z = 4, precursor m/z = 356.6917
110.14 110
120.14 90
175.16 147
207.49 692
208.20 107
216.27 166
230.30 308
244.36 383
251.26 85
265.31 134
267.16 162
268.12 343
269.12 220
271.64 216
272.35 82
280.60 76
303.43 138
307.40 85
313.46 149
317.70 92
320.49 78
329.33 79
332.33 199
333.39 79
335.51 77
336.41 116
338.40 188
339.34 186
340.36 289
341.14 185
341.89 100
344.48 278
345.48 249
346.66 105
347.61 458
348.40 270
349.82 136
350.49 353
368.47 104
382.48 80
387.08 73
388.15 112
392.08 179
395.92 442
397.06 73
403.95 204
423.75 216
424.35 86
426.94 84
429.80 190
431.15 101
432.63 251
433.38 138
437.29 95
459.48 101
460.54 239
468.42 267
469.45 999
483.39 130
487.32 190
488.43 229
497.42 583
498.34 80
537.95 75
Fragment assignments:
175.16 → y_1 +R
431.15 → y_3 +QK
280.60 → y_4^2 +E
395.92 → y_6^2 +TE
469.45 → y_7^2 +F
537.95 → y_8^2 +H
251.26 → b_2 +HI
487.32 → b_4 +VH
244.36 → b_4^2
317.70 → b_5^2 +F
368.47 → b_6^2 +T
497.42 → b_8^2 +EE
120.14 → immonium F
Top candidate: HIVHFTEEQKR (0.99)
Modifications: none; Monoisotopic mass: 1422.7368 Da; Mass error: +0.6 ppm; Intensity explained: 27%; Cleavages seen: 8 of 10; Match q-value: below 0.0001; Precursor neutral mass: 1422.738 Da; Order not shown by the fragments: H1-I2, Q9-K10

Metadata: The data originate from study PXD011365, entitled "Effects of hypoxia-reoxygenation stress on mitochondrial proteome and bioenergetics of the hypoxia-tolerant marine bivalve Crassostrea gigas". The sample originates from Magallana gigas. Experimental condition: material: gill mitochondria; extract: phosphoprotein-enriched mitochondrial proteins. Protein cleavage by trypsin. Fragment m/z values are accurate only to about 0.5.